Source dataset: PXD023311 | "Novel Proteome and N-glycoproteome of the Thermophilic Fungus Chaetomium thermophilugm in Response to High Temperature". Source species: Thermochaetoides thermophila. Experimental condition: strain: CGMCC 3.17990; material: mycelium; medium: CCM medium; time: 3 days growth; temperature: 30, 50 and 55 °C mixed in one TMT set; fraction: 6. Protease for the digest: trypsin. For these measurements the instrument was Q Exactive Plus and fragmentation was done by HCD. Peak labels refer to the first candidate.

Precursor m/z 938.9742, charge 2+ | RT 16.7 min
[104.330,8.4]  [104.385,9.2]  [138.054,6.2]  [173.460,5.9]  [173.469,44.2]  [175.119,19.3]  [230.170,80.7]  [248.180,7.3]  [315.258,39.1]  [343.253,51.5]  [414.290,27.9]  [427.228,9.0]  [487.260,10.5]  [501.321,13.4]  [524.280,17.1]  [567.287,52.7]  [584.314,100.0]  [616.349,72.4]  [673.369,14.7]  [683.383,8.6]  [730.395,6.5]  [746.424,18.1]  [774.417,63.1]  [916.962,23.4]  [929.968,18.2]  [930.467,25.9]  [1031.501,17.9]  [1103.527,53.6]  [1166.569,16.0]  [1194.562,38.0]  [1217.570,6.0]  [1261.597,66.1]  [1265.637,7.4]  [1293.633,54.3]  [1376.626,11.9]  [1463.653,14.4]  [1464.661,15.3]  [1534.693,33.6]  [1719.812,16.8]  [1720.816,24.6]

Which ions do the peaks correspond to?
175.119 -> y1 +R; 487.260 -> y4 +PTN; 584.314 -> y5 +P; 683.383 -> y6 +V; 1103.527 -> y9 +PC(+57.02)Y; 1261.597 -> y11 +GT; 1376.626 -> y12 +D; 1463.653 -> y13 +S; 1534.693 -> y14 +A; 343.253 -> b1 +(+229.16)-I; 414.290 -> b2 +A; 501.321 -> b3 +S; 616.349 -> b4 +D; 673.369 -> b5 +G; 774.417 -> b6 +T; 1031.501 -> b8 +PC(+57.02); 1194.562 -> b9 +Y; 1293.633 -> b10 +V; 567.287 -> y5-17; 315.258 -> a1; 746.424 -> a6; 1166.569 -> a9; 1265.637 -> a10; 929.968 -> p-18(2+); 930.467 -> p-17(2+); 230.170 -> intact tag; 1464.661 -> y13 M+1

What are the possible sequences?
(+229.16)-IASDGTPC(+57.02)YVPPTNR (0.99)

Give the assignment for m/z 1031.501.
m/z 1031.501 is b8: the first 8 residues (IASDGTPC), charge 1+.

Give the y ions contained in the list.
y1, y4, y5, y6, y9, y11, y12, y13 and y14.

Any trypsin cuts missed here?
None were missed.